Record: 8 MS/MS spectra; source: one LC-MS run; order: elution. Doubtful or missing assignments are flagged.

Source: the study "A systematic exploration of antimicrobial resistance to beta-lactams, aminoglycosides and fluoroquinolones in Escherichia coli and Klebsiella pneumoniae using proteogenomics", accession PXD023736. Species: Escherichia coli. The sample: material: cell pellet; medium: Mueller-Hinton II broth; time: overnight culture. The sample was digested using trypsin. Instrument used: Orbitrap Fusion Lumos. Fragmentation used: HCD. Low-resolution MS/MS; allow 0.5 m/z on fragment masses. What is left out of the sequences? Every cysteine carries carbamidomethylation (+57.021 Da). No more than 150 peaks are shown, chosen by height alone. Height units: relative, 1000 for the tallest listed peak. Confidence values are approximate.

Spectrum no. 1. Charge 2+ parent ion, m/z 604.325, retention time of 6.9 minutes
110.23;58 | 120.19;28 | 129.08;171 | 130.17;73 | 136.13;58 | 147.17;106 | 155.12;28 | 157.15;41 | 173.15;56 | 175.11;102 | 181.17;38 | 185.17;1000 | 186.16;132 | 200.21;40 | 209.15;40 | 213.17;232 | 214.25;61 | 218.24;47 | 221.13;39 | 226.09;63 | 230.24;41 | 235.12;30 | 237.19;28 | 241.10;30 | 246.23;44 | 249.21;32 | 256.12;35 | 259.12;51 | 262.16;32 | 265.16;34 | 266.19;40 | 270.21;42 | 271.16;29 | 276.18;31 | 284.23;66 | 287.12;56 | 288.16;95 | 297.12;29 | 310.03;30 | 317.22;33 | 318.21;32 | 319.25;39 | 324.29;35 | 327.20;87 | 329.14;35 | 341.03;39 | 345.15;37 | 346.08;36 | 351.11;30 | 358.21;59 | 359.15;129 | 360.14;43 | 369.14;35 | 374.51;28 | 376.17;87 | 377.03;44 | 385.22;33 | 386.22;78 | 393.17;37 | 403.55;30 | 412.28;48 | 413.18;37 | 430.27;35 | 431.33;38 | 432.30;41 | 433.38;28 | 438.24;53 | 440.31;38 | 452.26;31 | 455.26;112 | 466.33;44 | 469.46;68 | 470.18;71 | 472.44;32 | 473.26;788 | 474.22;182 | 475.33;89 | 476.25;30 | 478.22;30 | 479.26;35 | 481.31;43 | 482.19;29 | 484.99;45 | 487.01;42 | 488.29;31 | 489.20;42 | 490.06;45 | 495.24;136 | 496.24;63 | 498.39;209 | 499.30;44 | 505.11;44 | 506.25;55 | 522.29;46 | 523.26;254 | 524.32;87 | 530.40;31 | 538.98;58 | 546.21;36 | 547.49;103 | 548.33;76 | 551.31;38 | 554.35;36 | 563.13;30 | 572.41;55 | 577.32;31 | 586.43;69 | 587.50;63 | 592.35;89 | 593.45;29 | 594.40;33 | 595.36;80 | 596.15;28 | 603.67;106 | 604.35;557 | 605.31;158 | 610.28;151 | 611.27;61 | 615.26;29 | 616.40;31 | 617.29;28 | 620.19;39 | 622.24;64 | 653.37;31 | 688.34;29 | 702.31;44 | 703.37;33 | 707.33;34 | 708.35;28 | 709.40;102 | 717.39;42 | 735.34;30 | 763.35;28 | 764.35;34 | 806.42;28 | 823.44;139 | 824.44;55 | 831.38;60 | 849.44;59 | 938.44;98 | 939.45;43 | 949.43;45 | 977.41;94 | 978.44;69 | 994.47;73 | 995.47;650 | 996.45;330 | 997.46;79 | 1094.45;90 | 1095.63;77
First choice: IVGN(+0.98)NVHPGTAK
Conf.: 0.80
Competing matches: IVGNN(+0.98)VHPGTAK 0.20
Positional isomers that this scan does not fully resolve.
Measured neutral mass: 1206.635 Da
Matched peaks under the best match:
- 129.08: y1-H2O
- 147.17: y1
- 185.17: a2
- 213.17: b2
- 218.24: y2
- 270.21: b3
- 319.25: y3
- 358.21: y4-H2O
- 359.15: y4-NH3
- 360.14: y4-NH3 M+1
- 376.17: y4
- 385.22: b4
- 455.26: y5-H2O
- 473.26: y5
- 474.22: y5 M+1
- 481.31: b5-H2O
- 498.39: y10 2+
- 592.35: y6-H2O
- 593.45: y6-H2O M+1
- 595.36: prec-H2O 2+
- 610.28: y6
- 611.27: y6 M+1
- 709.40: y7
- 717.39: b7-H2O
- 735.34: b7
- 806.42: y8-NH3
- 823.44: y8
- 824.44: y8 M+1
- 938.44: y9
- 939.45: y9 M+1
- 977.41: y10-H2O
- 995.47: y10
- 996.45: y10 M+1
- 1094.45: y11
- 1095.63: y11 M+1

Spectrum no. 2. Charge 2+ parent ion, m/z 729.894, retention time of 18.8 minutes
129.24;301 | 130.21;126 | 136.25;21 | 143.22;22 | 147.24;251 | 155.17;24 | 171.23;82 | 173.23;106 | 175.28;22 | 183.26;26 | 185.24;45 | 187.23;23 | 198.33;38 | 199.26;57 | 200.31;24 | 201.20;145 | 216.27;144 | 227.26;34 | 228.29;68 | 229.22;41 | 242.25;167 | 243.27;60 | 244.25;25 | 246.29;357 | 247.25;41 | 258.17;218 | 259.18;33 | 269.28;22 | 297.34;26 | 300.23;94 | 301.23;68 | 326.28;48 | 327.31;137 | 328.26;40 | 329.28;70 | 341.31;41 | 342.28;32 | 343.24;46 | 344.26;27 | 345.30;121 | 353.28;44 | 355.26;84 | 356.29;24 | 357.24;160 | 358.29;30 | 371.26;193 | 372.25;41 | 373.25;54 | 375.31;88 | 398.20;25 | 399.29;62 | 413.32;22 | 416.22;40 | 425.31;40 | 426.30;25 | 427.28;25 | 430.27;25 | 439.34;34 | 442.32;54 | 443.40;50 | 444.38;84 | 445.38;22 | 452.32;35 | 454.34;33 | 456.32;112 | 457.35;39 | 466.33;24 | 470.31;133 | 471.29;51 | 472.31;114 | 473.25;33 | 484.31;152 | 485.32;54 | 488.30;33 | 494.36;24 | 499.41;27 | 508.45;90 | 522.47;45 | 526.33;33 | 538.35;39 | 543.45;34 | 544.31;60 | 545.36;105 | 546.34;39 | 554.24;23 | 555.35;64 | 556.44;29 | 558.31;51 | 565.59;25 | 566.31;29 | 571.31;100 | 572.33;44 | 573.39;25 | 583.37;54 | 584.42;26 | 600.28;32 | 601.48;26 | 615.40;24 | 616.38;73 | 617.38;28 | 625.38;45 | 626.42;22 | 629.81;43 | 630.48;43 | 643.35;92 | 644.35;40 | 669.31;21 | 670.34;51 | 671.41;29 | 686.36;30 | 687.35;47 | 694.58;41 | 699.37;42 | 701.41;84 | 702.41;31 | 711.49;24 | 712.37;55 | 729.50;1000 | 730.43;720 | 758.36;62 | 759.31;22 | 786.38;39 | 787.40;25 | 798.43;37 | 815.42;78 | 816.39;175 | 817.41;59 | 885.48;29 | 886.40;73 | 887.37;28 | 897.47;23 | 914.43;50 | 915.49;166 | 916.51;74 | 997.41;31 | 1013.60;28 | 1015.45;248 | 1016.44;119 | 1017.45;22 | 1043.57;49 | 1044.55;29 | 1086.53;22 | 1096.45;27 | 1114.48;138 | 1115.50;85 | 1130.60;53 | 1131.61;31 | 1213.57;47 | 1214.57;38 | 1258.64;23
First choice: AEGASKVDGAEVVVK
Conf.: 0.99
Molecular formula: C62H107N17O23 | Share of listed intensity explained: 39% | Backbone bonds with an ion: 14 of 14 | Measured neutral mass: 1457.773 Da
Matched peaks:
- 129.24: y1-H2O
- 147.24: y1
- 173.23: a2
- 183.26: b2-H2O
- 201.20: b2
- 228.29: y2-H2O
- 246.29: y2
- 258.17: b3
- 327.31: y3-H2O
- 329.28: b4
- 345.30: y3
- 398.20: b5-H2O
- 416.22: b5
- 427.28: y4-NH3
- 444.38: y4
- 445.38: y4 M+1
- 522.47: y10 2+
- 526.33: b6-H2O
- 544.31: b6
- 555.35: y5-H2O
- 615.40: a7
- 625.38: b7-H2O
- 643.35: b7
- 694.58: y14 2+
- 701.41: y7
- 702.41: y7 M+1
- 758.36: b8
- 759.31: b8 M+1
- 815.42: b9
- 816.39: y8
- 817.41: y8 M+1
- 886.40: b10
- 887.37: b10 M+1
- 897.47: y9-H2O
- 915.49: y9
- 916.51: y9 M+1
- 997.41: b11-H2O
- 1015.45: b11
- 1016.44: b11 M+1
- 1043.57: y10
- 1044.55: y10 M+1
- 1096.45: b12-H2O
- 1114.48: b12
- 1115.50: b12 M+1
- 1130.60: y11
- 1131.61: y11 M+1
- 1213.57: b13
- 1214.57: b13 M+1
- 1258.64: y13

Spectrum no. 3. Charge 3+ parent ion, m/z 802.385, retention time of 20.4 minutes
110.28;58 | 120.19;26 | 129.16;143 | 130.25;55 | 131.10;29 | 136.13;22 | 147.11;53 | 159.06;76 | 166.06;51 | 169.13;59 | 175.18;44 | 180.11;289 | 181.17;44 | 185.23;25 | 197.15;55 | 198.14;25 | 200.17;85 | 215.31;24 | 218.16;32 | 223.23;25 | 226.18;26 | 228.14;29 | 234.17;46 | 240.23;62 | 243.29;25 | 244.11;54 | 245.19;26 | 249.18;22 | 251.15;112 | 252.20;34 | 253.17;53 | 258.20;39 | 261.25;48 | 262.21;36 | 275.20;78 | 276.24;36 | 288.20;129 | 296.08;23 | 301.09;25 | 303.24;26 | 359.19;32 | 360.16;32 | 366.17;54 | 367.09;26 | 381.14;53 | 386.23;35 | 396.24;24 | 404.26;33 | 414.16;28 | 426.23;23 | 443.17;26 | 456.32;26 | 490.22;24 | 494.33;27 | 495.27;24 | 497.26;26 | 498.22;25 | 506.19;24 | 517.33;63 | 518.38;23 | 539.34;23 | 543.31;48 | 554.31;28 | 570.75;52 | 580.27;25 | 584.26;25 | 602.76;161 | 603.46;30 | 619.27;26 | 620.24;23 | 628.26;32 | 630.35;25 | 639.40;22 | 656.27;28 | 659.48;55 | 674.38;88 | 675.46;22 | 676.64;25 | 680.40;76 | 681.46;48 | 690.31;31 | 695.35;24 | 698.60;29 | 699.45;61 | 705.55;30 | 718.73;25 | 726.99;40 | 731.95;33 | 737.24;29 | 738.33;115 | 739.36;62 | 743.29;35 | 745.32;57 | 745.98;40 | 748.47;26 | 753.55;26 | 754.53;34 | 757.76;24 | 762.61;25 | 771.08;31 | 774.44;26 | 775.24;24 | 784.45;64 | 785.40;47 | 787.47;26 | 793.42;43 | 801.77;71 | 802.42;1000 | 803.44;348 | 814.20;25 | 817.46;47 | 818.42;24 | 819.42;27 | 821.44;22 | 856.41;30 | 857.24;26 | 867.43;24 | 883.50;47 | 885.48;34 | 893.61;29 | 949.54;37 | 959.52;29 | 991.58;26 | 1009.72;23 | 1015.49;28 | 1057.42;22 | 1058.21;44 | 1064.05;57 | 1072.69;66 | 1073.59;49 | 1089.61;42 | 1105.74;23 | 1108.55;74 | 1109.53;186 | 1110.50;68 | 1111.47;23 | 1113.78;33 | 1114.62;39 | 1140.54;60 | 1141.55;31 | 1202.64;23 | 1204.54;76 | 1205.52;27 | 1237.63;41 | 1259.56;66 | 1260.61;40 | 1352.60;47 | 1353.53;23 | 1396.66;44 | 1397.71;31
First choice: IM(+15.99)NDENFQHGGTNIHYLEKK with an M+1 precursor
Conf.: 0.65
Competing matches: IM(+15.99)N(+0.98)DENFQHGGTNIHYLEKK 0.25; IM(+15.99)NDENFQHGGTN(+0.98)IHYLEKK 0.05
Deamidation and a 13C precursor both add about 1 Da.
Measured neutral mass: 2404.133 Da (M+1 peak)
Matched peaks under the best match:
- 129.16: y1-H2O
- 136.13: immonium Y
- 147.11: y1
- 258.20: y2-NH3
- 275.20: y2
- 386.23: y3-H2O
- 404.26: y3
- 490.22: b4
- 517.33: y4
- 518.38: y4 M+1
- 619.27: b5
- 680.40: y5
- 817.46: y6
- 818.42: y6 M+1
- 893.61: y15 2+
- 1015.49: y17 2+
- 1072.69: y18 2+
- 1202.64: y10
- 1259.56: b11
- 1260.61: b11 M+1
- 1396.66: y12
- 1397.71: y12 M+1

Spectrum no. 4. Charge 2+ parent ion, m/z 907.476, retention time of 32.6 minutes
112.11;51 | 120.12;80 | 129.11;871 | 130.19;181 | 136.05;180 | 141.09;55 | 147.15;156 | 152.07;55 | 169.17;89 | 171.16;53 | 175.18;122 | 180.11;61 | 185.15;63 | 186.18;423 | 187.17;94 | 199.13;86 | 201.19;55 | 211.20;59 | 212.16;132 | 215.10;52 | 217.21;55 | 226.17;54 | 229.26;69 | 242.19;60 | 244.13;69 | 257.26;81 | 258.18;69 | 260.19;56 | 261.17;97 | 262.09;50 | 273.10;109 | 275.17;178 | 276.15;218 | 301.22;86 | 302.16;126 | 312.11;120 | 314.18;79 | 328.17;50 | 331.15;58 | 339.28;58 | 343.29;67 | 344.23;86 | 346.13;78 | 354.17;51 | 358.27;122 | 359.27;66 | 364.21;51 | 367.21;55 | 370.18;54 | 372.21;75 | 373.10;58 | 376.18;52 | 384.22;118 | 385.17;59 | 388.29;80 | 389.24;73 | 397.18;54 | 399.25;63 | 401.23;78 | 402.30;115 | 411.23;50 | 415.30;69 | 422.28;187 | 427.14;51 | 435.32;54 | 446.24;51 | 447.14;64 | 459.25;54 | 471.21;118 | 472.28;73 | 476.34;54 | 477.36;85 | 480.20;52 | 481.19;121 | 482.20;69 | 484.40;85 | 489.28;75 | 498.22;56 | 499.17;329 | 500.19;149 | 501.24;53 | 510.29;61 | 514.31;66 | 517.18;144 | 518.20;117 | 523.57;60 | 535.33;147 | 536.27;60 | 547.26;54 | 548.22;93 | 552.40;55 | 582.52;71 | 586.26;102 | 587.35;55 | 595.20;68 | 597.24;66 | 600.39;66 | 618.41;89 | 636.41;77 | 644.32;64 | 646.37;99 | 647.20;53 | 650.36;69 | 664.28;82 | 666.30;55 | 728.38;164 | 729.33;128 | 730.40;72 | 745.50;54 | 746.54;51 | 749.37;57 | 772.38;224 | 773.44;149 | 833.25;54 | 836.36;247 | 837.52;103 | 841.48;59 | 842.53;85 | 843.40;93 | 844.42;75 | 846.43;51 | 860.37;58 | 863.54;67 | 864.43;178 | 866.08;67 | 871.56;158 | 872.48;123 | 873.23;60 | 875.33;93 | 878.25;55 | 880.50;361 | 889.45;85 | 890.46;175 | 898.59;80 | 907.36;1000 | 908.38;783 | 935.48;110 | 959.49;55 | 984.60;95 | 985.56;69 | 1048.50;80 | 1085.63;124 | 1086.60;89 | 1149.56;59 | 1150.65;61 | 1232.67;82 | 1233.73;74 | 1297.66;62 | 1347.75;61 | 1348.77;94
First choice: ESGKDFTLVSVDLM(+15.99)KK with an M+1 precursor
Conf.: 0.99
Molecular formula: C79H133N19O27S | Share of listed intensity explained: 23% | Backbone bonds with an ion: 14 of 15 | Measured neutral mass: 1812.937 Da (M+1 peak)
Matched peaks:
- 120.12: immonium F
- 129.11: y1-H2O
- 147.15: y1
- 199.13: b2-H2O
- 217.21: b2
- 257.26: y2-H2O
- 275.17: y2
- 384.22: b4-H2O
- 402.30: b4
- 422.28: y3
- 499.17: b5-H2O
- 517.18: b5
- 535.33: y4
- 536.27: y4 M+1
- 646.37: b6-H2O
- 650.36: y5
- 664.28: b6
- 749.37: y6
- 836.36: y7
- 837.52: y7 M+1
- 842.53: y15 2+
- 860.37: b8-H2O
- 935.48: y8
- 959.49: b9-H2O
- 1048.50: y9
- 1149.56: y10

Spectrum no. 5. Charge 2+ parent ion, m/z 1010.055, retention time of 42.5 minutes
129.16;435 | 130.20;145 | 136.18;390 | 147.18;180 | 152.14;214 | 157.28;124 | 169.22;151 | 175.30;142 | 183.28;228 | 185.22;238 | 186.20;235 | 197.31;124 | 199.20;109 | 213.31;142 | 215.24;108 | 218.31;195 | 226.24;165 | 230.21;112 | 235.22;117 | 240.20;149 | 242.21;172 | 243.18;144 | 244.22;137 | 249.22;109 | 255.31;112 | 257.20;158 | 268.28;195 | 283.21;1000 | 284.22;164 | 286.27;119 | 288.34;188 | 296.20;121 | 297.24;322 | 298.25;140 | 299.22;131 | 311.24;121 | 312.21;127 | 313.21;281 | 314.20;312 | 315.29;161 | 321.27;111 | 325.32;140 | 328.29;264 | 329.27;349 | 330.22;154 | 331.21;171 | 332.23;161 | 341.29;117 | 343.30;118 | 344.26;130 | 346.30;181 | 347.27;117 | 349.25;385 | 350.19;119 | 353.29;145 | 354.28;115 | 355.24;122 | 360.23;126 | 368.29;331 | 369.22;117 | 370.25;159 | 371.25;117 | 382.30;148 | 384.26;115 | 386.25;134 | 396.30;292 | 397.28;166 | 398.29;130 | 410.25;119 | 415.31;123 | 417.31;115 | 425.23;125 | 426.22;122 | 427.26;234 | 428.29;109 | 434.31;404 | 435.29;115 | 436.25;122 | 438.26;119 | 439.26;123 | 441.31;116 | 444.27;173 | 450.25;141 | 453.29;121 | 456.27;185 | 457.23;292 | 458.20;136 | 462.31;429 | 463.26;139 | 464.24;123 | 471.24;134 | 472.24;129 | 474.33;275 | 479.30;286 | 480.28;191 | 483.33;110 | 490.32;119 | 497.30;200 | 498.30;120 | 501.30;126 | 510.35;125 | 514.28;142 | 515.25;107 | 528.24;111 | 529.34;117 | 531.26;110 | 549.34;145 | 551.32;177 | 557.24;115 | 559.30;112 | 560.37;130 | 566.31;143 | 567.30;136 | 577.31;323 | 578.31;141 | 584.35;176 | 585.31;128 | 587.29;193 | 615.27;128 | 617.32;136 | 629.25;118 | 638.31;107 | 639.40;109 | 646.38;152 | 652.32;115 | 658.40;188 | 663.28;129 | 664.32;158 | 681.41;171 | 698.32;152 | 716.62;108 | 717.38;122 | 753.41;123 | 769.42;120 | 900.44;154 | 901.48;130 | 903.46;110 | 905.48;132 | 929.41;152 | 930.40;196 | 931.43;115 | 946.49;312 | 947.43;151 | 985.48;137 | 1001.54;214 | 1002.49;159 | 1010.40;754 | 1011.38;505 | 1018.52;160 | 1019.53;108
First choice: KGYIN(+0.98)SLGALTGGQALQQAK
Conf.: 0.95
Molecular formula: C88H147N25O29 | Share of listed intensity explained: 24% | Backbone bonds with an ion: 13 of 19 | Measured neutral mass: 2018.095 Da
Matched peaks:
- 129.16: y1-H2O
- 136.18: immonium Y
- 147.18: y1
- 186.20: b2
- 321.27: a3
- 329.27: y3-NH3
- 331.21: b3-H2O
- 346.30: y3
- 349.25: b3
- 350.19: b3 M+1
- 434.31: a4
- 444.27: b4-H2O
- 456.27: y4-H2O
- 462.31: b4
- 463.26: b4 M+1
- 474.33: y4
- 549.34: a5
- 559.30: b5-H2O
- 577.31: b5
- 578.31: b5 M+1
- 646.38: b6-H2O
- 658.40: y6
- 664.32: b6
- 900.44: y9
- 905.48: b9
- 946.49: y19 2+
- 1018.52: b10
- 1019.53: b10 M+1

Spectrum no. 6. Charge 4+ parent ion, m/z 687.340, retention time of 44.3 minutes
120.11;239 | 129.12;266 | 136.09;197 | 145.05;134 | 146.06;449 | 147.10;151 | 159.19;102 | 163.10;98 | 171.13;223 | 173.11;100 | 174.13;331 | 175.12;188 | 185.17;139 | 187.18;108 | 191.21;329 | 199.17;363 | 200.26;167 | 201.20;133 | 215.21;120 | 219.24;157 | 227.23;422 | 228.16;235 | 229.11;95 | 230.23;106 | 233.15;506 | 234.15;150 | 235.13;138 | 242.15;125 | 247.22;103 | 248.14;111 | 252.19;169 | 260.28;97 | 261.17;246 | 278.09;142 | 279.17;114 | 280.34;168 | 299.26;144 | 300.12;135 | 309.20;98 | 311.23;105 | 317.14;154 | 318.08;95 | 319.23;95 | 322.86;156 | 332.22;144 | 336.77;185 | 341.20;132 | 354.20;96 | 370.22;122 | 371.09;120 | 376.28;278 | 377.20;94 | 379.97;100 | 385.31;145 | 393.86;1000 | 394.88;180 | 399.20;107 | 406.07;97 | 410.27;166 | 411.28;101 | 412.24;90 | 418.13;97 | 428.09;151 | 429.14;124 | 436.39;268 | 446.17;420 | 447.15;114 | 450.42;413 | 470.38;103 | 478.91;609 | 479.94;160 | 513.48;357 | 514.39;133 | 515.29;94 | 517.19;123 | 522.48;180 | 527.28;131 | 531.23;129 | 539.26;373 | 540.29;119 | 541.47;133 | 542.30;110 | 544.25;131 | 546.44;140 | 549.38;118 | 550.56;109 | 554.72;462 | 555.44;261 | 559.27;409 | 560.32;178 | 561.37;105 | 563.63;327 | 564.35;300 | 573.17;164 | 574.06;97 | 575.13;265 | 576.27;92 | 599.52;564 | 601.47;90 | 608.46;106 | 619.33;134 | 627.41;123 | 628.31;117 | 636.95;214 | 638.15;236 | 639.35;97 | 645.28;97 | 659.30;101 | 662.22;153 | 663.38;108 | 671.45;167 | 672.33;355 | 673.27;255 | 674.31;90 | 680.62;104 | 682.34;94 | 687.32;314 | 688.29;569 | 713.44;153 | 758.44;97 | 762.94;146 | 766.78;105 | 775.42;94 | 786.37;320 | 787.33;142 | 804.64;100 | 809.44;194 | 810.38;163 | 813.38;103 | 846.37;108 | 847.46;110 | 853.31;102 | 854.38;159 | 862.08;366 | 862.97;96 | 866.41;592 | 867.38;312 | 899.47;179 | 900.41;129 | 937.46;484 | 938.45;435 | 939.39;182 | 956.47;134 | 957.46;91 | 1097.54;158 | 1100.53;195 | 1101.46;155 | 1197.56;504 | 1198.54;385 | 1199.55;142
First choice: NHGHIINIGSTAGSW(+3.99)PYAGGNVYGATK
Conf.: 0.85
Molecular formula: C121H180N36O38 | Share of listed intensity explained: 34% | Backbone bonds with an ion: 20 of 26 | Measured neutral mass: 2745.331 Da
Matched peaks:
- 129.12: y1-H2O
- 136.09: immonium Y
- 147.10: y1
- 248.14: y2
- 252.19: b2
- 309.20: b3
- 319.23: y3
- 336.77: b6 2+
- 376.28: y4
- 377.20: y4 M+1
- 393.86: b7 2+
- 446.17: b4
- 447.15: b4 M+1
- 450.42: b8 2+
- 478.91: b9 2+
- 539.26: y5
- 540.29: y5 M+1
- 559.27: b5
- 560.32: b5 M+1
- 608.46: b12 2+
- 636.95: b13 2+
- 672.33: b6
- 775.42: b15 2+
- 786.37: b7
- 787.33: b7 M+1
- 809.44: y8
- 866.41: y9
- 867.38: y9 M+1
- 899.47: b8
- 900.41: b8 M+1
- 937.46: y10
- 956.47: b9
- 957.46: b9 M+1
- 1100.53: y11
- 1101.46: y11 M+1
- 1197.56: y12
- 1198.54: y12 M+1

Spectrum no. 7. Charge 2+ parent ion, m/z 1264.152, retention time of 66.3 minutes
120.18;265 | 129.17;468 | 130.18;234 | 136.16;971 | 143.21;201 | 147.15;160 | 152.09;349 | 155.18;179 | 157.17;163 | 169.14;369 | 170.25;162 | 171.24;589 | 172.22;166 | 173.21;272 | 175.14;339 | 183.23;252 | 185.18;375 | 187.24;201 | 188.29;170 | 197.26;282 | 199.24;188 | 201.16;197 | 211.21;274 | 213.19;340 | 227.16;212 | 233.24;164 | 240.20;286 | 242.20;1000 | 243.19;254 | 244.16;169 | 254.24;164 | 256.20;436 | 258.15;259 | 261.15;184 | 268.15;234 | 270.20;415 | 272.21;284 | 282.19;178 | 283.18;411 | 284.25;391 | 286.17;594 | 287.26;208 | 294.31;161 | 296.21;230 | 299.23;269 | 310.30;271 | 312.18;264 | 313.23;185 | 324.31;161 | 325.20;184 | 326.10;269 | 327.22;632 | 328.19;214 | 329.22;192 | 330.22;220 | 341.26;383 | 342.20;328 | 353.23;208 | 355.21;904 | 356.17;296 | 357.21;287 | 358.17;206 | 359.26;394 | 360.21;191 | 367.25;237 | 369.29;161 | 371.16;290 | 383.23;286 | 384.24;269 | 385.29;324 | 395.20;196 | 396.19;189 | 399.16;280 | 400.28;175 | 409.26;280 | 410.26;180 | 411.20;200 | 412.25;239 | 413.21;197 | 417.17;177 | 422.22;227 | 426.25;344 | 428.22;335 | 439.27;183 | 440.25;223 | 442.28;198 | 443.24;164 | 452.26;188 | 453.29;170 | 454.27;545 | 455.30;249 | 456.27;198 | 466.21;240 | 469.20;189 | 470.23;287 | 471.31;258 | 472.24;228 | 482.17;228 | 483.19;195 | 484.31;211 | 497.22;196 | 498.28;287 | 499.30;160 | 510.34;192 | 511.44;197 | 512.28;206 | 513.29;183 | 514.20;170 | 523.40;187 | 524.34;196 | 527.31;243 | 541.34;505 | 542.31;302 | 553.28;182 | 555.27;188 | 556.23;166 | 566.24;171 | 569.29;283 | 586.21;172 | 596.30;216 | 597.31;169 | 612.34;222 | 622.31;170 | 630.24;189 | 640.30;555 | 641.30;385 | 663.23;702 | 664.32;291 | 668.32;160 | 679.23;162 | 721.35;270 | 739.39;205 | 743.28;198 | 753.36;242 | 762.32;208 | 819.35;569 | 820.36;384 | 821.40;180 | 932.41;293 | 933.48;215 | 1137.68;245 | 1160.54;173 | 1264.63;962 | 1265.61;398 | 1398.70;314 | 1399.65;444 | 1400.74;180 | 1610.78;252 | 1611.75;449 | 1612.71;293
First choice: VAALVGEVLPDGM(+15.99)VNIIGVGSCPSR with an M+1 precursor
Conf.: 0.50
Competing matches: VAALVGEVLPDGM(+15.99)VN(+0.98)IIGVGSCPSR 0.45
Deamidation and a 13C precursor both add about 1 Da.
Measured neutral mass: 2526.289 Da (M+1 peak)
Matched peaks under the best match:
- 175.14: y1
- 242.20: b3
- 327.22: a4
- 355.21: b4
- 356.17: b4 M+1
- 359.26: y3
- 426.25: a5
- 454.27: b5
- 511.44: b6
- 612.34: a7
- 622.31: b7-H2O
- 640.30: b7
- 663.23: y6
- 664.32: y6 M+1
- 721.35: b8-H2O
- 739.39: b8
- 762.32: y7
- 819.35: y8
- 820.36: y8 M+1
- 932.41: y9
- 933.48: y9 M+1

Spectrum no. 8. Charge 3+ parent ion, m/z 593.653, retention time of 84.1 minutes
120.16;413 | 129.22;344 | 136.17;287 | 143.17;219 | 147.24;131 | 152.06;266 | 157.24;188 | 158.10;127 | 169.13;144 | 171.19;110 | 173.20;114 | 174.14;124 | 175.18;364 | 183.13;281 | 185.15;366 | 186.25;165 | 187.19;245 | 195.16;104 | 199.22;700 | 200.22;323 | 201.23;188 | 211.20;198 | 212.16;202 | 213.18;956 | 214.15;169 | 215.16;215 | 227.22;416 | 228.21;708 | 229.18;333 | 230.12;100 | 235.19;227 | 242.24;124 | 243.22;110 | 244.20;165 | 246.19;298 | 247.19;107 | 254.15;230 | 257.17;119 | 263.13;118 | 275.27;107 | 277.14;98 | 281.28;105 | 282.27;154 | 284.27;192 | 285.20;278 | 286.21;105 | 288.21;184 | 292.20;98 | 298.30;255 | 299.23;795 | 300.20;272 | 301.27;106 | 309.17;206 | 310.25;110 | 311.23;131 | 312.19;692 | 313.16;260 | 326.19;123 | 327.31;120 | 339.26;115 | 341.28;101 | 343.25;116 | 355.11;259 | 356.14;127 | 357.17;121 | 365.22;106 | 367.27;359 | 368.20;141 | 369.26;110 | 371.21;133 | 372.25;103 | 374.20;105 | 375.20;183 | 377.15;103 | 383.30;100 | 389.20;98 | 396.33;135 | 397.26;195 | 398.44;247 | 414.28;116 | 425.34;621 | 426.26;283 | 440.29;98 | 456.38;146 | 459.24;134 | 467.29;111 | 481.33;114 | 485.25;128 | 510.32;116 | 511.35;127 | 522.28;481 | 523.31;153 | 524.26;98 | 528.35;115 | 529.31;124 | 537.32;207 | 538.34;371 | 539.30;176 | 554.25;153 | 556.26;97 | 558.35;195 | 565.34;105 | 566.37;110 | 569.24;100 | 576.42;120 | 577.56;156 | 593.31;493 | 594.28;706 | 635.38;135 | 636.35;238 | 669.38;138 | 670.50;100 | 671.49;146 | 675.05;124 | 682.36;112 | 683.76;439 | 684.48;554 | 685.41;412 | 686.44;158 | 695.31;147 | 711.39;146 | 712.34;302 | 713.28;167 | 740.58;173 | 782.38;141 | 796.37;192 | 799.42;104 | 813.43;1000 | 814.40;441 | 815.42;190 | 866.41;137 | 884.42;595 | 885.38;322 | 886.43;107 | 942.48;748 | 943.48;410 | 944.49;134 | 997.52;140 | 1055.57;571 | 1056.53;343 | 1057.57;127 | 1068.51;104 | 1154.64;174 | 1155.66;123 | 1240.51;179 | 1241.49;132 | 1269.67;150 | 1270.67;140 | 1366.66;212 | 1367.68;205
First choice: LLAAGIGDALATW(+3.99)FEAR
Conf.: 0.90
Molecular formula: C81H127N21O24 | Share of listed intensity explained: 23% | Backbone bonds with an ion: 11 of 16 | Measured neutral mass: 1777.937 Da
Matched peaks:
- 120.16: immonium F
- 175.18: y1
- 199.22: a2
- 227.22: b2
- 228.21: y2-H2O
- 246.19: y2
- 298.30: b3
- 375.20: y3
- 522.28: y4
- 523.31: y4 M+1
- 695.31: y5-NH3
- 711.39: b8
- 712.34: y5
- 713.28: y5 M+1
- 782.38: b9
- 796.37: y6-NH3
- 813.43: y6
- 814.40: y6 M+1
- 866.41: y7-H2O
- 884.42: y7
- 885.38: y7 M+1
- 997.52: y8
- 1068.51: y9